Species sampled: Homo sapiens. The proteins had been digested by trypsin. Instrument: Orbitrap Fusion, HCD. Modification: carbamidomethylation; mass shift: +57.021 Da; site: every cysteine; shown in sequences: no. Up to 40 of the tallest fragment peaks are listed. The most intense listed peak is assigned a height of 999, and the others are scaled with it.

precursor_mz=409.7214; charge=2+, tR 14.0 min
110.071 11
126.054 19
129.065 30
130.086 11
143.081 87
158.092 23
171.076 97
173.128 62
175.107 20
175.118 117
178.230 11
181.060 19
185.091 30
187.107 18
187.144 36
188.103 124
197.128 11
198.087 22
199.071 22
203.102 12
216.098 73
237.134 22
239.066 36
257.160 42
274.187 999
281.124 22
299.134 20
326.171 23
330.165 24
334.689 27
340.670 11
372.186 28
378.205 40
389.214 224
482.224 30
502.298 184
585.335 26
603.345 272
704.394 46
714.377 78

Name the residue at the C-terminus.
That is arginine (R).

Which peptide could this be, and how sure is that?
  NTTIDVR - very high

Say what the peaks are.
175.118 y1+ +R
274.187 y2+ +V
389.214 y3+ +D
502.298 y4+ +I
603.345 y5+ +T
704.394 y6+ +T
216.098 b2+ +NT
158.092 y1-NH3+
257.160 y2-NH3+
372.186 y3-NH3+
585.335 y5-H2O+
198.087 b2-H2O+
199.071 b2-NH3+
299.134 b3-H2O+
188.103 a2+
175.107 int(TT-CO)
185.091 int(TT-H2O)
203.102 int(TT)
330.165 int(TID)

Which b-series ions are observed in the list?
b2.

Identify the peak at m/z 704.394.
The ion observed at m/z 704.394 is y6+. It represents the last 6 residues (TTIDVR), charge 1+.

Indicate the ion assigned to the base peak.
Peak at m/z 274.187, assigned y2+: the last 2 residues (VR), charge 1+.